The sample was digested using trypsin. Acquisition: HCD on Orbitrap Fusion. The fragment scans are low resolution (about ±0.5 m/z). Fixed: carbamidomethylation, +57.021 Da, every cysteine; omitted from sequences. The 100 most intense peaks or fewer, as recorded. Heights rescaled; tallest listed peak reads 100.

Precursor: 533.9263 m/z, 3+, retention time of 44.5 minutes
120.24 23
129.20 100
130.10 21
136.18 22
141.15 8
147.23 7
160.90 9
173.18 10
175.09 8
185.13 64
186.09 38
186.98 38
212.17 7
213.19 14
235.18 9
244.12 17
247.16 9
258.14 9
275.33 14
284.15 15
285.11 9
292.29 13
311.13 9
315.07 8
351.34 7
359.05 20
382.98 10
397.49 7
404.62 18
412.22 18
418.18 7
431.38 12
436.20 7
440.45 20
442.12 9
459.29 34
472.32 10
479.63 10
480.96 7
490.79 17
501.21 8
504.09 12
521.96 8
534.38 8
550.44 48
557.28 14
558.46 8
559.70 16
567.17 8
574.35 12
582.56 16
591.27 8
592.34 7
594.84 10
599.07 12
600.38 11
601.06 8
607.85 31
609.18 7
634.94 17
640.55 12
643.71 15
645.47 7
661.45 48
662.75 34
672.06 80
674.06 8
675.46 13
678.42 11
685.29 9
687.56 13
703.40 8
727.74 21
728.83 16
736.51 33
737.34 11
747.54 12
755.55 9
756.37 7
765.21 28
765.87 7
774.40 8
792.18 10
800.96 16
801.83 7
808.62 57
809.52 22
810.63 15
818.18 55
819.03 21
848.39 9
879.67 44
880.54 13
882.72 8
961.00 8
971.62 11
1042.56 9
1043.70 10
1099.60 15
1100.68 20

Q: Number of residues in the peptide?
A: A total of 16 residues.

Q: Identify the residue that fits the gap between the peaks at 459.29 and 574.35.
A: They sit 115.06 apart, and that matches aspartate (D) (residue mass 115.03).

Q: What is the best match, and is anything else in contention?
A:
  AGEGADGYAFSDALKK (99%)

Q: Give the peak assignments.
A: F immonium (120.24) | b2 (129.20) | Y immonium (136.18) | y1 (147.23) | b3 (258.14) | y2 (275.33) | b4 (315.07) | y8++ (440.45) | y4 (459.29) | b6 (501.21) | y9++ (521.96) | y10++ (550.44) | y5 (574.35) | y11++ (607.85) | y12++ (643.71) | y6 (661.45) | y13++ (672.06) | b15++ or y14-H2O++ (727.74) | y14++ (736.51) | y15++ (765.21) | y7 (808.62) | y7 isotope (809.52) | y8 (879.67) | y8 isotope (880.54) | y9 (1042.56) | y10 (1099.60)